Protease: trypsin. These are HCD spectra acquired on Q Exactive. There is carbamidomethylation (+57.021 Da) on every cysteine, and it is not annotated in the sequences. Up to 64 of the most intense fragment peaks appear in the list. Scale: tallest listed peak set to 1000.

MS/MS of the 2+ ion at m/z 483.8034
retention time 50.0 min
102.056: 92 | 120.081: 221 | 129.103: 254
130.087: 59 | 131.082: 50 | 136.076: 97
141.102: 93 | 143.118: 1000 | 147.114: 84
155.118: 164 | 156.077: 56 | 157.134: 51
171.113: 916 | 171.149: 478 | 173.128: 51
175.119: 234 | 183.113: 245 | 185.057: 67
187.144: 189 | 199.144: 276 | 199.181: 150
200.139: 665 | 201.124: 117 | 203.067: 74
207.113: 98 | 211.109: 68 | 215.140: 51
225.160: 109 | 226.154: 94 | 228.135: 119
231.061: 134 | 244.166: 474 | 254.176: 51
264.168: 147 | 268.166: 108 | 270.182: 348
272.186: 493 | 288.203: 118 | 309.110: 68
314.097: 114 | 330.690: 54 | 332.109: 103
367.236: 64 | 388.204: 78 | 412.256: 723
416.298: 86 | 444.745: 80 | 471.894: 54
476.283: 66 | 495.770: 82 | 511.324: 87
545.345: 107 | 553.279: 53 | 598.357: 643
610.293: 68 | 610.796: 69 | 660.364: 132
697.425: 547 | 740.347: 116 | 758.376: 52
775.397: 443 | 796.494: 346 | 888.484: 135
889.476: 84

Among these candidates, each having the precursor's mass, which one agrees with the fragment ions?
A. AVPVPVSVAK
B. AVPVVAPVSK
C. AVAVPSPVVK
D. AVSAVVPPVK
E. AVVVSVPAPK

Best fit: E
Series b and y, matched ions: 5 for A, 5 for B, 3 for C, 4 for D and 9 for E.

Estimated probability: 99%
Peak labels: 147.114 is y1, 244.166 is y2, 412.256 is y4, 511.324 is y5, 598.357 is y6, 697.425 is y7, 796.494 is y8, 171.113 is b2, 270.182 is b3, 129.103 is y1-18, 130.087 is y1-17, 226.154 is y2-18, 143.118 is a2, 171.149 is VV-28 internal, 199.144 is VV internal, 268.166 is VPA internal
Probably mixed in: NLDDTIDDEKLR [z=3] - 175.119 is y1, 228.135 is b2, 288.203 is y2, 416.298 is y3, 545.345 is y4, 775.397 is y6, 888.484 is y7